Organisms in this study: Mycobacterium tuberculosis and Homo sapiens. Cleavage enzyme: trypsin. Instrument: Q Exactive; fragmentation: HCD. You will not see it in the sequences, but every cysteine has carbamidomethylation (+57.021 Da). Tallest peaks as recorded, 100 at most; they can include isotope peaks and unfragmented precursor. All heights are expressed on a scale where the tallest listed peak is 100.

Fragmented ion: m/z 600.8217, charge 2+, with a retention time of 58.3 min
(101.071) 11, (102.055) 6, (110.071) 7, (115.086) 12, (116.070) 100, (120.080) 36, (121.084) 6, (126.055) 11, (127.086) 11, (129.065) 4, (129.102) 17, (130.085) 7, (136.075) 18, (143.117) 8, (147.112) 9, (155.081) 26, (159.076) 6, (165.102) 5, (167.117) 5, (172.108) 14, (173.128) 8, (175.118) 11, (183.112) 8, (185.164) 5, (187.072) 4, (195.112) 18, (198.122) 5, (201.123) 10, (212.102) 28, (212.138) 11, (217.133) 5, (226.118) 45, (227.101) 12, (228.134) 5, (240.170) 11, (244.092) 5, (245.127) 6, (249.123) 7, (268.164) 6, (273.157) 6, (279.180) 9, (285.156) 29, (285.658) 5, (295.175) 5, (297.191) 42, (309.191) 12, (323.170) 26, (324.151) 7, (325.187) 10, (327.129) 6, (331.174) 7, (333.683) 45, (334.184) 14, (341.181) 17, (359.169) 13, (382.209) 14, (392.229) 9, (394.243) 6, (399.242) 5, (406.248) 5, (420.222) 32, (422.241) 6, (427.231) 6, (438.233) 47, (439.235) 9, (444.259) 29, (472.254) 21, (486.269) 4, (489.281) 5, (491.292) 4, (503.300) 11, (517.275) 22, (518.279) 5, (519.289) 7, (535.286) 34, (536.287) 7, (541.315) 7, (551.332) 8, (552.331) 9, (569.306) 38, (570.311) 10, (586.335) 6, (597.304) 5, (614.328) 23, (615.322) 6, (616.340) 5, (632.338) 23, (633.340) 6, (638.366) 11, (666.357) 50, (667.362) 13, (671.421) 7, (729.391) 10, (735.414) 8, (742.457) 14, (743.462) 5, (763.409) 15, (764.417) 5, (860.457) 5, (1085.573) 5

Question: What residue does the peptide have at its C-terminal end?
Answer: Residue: proline (P).

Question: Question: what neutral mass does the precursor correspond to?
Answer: 1199.629 Da [(m/z − 1.00728) × 2].

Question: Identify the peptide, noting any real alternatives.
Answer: GPGIFPPPPPQP
Confidence in the match: 0.98
Runners-up: none in contention

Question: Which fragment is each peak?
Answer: y1 (116.070), y3 (341.181), y4 (438.233), y5 (535.286), y6 (632.338), y7 (729.391), b2 (155.081), b3 (212.102), b4 (325.187), b5 (472.254), b6 (569.306), b7 (666.357), b8 (763.409), b9 (860.457), b11 (1085.573), y2-H2O (226.118), y2-NH3 (227.101), y3-H2O (323.170), y3-NH3 (324.151), y4-H2O (420.222), a2 (127.086), a4 (297.191), a5 (444.259), a6 (541.315), a7 (638.366), a8 (735.414), int PGI (268.164), int FPPP (439.235), int PPPPP (486.269), int PPPPQ (517.275), int PPPPPQ (614.328), imm. Q (101.071), imm. F (120.080), imm. F+i (121.084), int PPPPQ+i (518.279), y5+i (536.287), b6+i (570.311), y6+i (633.340), b7+i (667.362), b8+i (764.417)

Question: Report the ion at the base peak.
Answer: Assignment for m/z 116.070: y1, i.e. the last residue (P), charge 1+.

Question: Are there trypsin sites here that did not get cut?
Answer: No missed cleavages.